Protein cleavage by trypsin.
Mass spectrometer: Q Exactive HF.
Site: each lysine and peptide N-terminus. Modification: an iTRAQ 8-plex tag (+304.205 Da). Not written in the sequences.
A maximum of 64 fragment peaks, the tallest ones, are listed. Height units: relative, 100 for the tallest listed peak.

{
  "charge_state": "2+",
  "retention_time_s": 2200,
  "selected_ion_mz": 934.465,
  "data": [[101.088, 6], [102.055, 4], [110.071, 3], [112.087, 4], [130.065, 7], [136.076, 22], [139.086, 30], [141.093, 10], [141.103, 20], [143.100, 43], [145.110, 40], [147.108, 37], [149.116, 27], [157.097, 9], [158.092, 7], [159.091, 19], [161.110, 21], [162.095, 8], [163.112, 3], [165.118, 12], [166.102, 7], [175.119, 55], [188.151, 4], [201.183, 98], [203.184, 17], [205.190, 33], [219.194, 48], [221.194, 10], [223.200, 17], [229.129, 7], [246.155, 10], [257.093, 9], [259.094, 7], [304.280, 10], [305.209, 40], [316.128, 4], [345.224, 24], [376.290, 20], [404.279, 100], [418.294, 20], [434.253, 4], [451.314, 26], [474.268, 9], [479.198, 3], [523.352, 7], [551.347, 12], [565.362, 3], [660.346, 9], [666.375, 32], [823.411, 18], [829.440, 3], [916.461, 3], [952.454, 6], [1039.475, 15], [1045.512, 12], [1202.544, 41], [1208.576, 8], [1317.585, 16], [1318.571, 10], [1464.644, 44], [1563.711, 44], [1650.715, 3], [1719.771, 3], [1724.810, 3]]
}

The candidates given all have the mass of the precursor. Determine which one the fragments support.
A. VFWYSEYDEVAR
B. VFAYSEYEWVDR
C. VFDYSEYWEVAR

Option C. Matched b and y ions per candidate: 8 for A, 5 for B and 18 for C.

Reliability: 0.99
Assigned peaks: 102.055 [immonium E]; 112.087 [immonium R-NH3]; 136.076 [immonium Y]; 158.092 [y1-NH3]; 159.091 [immonium W]; 175.119 [y1]; 229.129 [y2-NH3]; 246.155 [y2]; 316.128 [internal WE]; 345.224 [y3]; 376.290 [a1]; 404.279 [b1]; 474.268 [y4]; 523.352 [a2]; 551.347 [b2]; 660.346 [y5]; 666.375 [b3]; 823.411 [y6]; 829.440 [b4]; 916.461 [b5]; 952.454 [y7]; 1039.475 [y8]; 1045.512 [b6]; 1202.544 [y9]; 1208.576 [b7]; 1317.585 [y10]; 1464.644 [y11]